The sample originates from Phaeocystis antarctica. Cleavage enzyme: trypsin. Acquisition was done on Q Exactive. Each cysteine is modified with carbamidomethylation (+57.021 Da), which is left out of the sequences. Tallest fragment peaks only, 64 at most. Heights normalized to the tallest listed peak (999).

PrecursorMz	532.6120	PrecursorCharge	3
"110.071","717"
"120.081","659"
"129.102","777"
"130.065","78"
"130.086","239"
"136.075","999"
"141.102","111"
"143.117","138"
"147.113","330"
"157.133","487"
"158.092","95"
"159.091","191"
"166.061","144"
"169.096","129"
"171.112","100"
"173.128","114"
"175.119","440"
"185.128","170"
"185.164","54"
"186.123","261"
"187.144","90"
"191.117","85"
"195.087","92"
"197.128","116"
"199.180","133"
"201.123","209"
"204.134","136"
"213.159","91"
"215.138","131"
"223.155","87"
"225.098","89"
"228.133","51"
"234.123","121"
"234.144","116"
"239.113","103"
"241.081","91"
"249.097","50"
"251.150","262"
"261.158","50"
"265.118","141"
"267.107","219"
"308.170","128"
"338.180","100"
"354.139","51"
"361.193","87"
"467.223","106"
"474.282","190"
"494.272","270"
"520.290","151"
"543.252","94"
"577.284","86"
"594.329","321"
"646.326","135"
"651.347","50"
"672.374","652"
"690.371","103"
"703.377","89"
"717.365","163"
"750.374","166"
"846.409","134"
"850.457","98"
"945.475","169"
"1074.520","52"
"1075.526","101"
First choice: ALLSHEVEAGDIWR [firm]
Error: +2.4 ppm
Intensity explained: 27%
Backbone bonds with an ion: 9 of 13
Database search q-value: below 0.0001
Organism: Phaeocystis antarctica
Neutral mass: 1594.814 Da
Order not shown by the fragments: A1-L2, L3-H5, G10-D11
Annotated peaks:
| m/z | ion |
|---|---|
| 110.07 | immonium H |
| 157.13 | a2 |
| 175.12 | y1 |
| 159.09 | immonium W |
| 474.28 | y3 |
| 185.13 | b2 |
| 945.48 | y8 |
| 717.37 | y6 |
| 646.33 | y5 |
| 846.41 | y7 |
| 467.22 | int(LSHE) |
| 338.18 | int(LSH) |
| 158.09 | y1-NH3 |
| 361.19 | y2 |
| 1074.52 | y9 |
| 354.14 | int(SHE) |
| 651.35 | b6 |